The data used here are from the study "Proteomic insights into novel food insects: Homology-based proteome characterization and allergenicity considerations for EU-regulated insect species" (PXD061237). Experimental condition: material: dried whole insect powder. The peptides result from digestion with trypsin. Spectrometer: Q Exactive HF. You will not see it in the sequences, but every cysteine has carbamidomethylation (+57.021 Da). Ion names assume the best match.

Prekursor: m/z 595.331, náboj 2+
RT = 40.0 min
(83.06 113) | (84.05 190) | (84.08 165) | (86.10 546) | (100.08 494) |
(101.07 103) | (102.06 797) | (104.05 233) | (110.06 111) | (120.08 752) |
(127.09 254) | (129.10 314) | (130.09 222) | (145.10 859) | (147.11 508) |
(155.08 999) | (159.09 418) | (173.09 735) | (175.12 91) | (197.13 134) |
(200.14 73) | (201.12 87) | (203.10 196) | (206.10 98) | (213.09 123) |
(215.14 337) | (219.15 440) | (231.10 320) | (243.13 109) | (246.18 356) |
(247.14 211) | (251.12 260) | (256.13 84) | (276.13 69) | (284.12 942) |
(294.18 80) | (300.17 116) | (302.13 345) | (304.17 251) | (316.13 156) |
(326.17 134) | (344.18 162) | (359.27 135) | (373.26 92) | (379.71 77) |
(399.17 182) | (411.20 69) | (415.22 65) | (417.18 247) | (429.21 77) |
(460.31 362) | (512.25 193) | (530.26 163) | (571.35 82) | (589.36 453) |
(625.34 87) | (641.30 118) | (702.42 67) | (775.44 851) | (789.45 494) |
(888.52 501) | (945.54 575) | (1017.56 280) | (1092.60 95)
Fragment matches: immonium E-H2O (84.05), immonium K-NH3 (84.08), immonium L/I (86.10), immonium E (102.06), y_1-H2O (129.10), y_1-NH3 (130.09), a_2 (145.10), y_1 (147.11), b_2-H2O (155.08), immonium W (159.09), b_2 (173.09), TI-H2O internal (197.13), TE-CO internal (203.10), TE-H2O internal (213.09), TI internal (215.14), TE internal (231.10), EL internal (243.13), y_2 (246.18), b_3-H2O (284.12), LW internal (300.17), b_3 (302.13), WE internal (316.13), TEL-H2O internal (326.17), TEL internal (344.18), y_3 (359.27), y_6-NH3²⁺ (379.71), WET-H2O internal (399.17), ELW-H2O internal (411.20), b_4 (415.22), WET internal (417.18), ELW internal (429.21), y_4 (460.31), TELW internal (530.26), y_5-H2O (571.35), y_5 (589.36), y_6 (775.44), y_7 (888.52), y_8 (1017.56)
First choice: ATELWETIVK
Estimated probability: 99%
PTMs: none; Explained intensity: 70%; Cleavages seen: 8 of 9; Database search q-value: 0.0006